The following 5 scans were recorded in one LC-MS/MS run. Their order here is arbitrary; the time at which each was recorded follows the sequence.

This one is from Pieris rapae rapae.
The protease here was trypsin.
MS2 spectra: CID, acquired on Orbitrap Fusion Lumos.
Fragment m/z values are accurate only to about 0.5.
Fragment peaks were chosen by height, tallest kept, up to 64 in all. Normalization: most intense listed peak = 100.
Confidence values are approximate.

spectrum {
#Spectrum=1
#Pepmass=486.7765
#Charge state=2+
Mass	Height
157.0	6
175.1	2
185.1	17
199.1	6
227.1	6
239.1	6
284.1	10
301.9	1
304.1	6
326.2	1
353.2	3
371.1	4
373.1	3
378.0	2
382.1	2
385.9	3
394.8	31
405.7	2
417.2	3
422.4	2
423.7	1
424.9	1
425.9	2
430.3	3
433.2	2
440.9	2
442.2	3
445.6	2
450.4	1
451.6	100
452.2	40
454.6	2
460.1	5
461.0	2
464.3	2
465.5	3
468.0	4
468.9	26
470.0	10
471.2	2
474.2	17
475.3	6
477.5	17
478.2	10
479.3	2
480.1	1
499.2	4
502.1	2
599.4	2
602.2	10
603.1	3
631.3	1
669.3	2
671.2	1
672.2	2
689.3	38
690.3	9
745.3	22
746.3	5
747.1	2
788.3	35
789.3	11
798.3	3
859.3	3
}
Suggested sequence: LAVSQGIER
How sure: high, 99%
Identified fragments: y1 (175.1), b2 (185.1), b3 (284.1), y2 (304.1), b4-H2O (353.2), b4 (371.1), y7²⁺ (394.8), y3 (417.2), y8²⁺ (430.3), y4 (474.2), y4+i (475.3), precursor-H2O²⁺ (477.5), b5 (499.2), y5 (602.2), y5+i (603.1), b7 (669.3), y6 (689.3), y6+i (690.3), y7 (788.3), y7+i (789.3), b8 (798.3)
Elution time: 44.3 minutes

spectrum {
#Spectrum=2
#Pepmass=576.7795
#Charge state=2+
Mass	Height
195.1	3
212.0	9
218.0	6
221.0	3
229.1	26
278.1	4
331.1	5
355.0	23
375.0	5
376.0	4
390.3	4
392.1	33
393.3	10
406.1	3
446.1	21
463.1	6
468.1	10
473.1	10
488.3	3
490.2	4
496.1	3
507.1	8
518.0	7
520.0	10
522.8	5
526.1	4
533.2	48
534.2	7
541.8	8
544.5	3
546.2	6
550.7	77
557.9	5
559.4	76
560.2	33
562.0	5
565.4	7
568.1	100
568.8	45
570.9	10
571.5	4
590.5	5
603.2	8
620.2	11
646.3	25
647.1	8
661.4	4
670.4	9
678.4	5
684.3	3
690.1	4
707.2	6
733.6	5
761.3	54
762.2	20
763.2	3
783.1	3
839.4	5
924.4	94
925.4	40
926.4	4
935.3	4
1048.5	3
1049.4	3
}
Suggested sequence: NNYDLSDIAK
How sure: high, 99%
Identified fragments: b2-NH3 (212.0), y2 (218.0), b2 (229.1), y3 (331.1), b3-NH3 (375.0), b3 (392.1), b3+i (393.3), y4 (446.1), b4-NH3 (490.2), b4 (507.1), y9²⁺ (520.0), y5 (533.2), y5+i (534.2), precursor-H2O²⁺ (568.1), b5-NH3 (603.2), b5 (620.2), y6 (646.3), y6+i (647.1), b6-NH3 (690.1), b6 (707.2), y7 (761.3), y7+i (762.2), y8 (924.4), y8+i (925.4), b8 (935.3)
Elution time: 58.4 minutes

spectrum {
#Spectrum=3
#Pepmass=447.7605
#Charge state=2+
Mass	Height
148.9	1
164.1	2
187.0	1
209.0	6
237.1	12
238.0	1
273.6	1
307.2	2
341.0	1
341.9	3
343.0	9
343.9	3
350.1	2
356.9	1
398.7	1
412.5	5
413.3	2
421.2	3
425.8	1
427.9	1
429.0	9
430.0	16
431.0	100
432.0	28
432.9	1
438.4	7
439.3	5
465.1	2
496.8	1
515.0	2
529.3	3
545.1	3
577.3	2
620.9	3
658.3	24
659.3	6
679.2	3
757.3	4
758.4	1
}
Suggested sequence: HVIDALAR
How sure: high, 98%
Identified fragments: a2 (209.0), b2 (237.1), y3-NH3 (341.9), y4 (430.0), y5 (545.1), y6 (658.3), y6+i (659.3), y7 (757.3), y7+i (758.4)
Elution time: 41.9 minutes

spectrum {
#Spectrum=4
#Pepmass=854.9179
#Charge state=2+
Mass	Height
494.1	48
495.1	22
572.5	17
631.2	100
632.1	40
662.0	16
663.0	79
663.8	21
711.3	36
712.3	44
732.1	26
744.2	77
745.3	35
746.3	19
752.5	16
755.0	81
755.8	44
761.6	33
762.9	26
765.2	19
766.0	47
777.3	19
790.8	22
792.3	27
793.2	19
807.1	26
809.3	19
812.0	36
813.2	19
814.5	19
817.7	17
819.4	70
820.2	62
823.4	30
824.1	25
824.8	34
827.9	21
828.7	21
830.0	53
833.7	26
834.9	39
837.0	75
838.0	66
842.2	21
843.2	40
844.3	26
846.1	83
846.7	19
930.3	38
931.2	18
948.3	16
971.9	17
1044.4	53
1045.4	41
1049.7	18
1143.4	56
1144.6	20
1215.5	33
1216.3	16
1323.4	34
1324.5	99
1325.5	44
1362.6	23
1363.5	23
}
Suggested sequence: SLSYDVNSVLHFGDR
How sure: high, 99%
Identified fragments: y4 (494.1), y5 (631.2), y5+i (632.1), y12²⁺ (711.3), y6 (744.2), y6+i (745.3), y13²⁺ (755.0), y7 (843.2), y7+i (844.3), precursor-H2O²⁺ (846.1), y8 (930.3), y8+i (931.2), b9-NH3 (948.3), y9 (1044.4), y9+i (1045.4), y10 (1143.4), b11 (1215.5), b11+i (1216.3), b12 (1362.6), b12+i (1363.5)
Elution time: 79.3 minutes

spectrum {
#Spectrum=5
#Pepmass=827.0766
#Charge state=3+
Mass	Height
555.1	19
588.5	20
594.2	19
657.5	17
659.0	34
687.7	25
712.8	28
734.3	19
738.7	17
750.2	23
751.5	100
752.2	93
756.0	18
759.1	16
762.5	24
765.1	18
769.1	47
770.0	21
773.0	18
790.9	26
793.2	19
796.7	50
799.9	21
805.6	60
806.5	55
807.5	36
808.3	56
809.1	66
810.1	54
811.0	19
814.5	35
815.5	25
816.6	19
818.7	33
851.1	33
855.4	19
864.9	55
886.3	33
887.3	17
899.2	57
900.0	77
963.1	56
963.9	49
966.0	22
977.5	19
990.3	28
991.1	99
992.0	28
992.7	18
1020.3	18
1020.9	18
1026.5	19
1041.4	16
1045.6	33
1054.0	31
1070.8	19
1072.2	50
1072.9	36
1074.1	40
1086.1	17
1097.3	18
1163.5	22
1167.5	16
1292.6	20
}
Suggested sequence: M[+15.9949]YEDPERHIEADIIYTNLIK
How sure: high, 99%
Identified fragments: b4 (555.1), y5 (588.5), b10²⁺ (659.0), y6 (751.5), b12²⁺ (752.2), b13²⁺ (808.3), b14²⁺ (864.9), y16²⁺ (963.1), y8 (977.5), y17²⁺ (1020.9), b17²⁺ (1054.0), b19²⁺ (1167.5), y11 (1292.6)
Elution time: 77.3 minutes